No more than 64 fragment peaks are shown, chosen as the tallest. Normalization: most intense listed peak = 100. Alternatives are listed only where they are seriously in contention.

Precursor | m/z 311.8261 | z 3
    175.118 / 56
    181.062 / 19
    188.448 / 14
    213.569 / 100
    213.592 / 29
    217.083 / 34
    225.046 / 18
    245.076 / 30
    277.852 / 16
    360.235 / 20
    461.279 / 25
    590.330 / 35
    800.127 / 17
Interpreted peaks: 175.118 -> y1; 590.330 -> y5; 461.279 -> y4; 360.235 -> y3
Putative IDs:
#1 VDEETGKR	99%
Mods: none | Chemical formula: C37H64N12O16 | Theoretical neutral mass: 932.4563 Da | Error: +0.2 ppm | Explained intensity: 33% | Bond coverage: 4 of 7 | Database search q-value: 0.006 | Protein's organism: Mycobacterium tuberculosis | Neutral mass: 932.456 Da | Stretches of unproven order: V1-E3, G6-K7

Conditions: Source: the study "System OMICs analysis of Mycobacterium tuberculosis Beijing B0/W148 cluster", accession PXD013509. Taxon: Mycobacterium tuberculosis. Experimental condition: material: cells; medium: Middlebrook 7H9 with OADC; extract: whole-cell lysate, in-gel trypsin digest. Digestion of the proteins employed trypsin. Acquisition instrument: Q Exactive.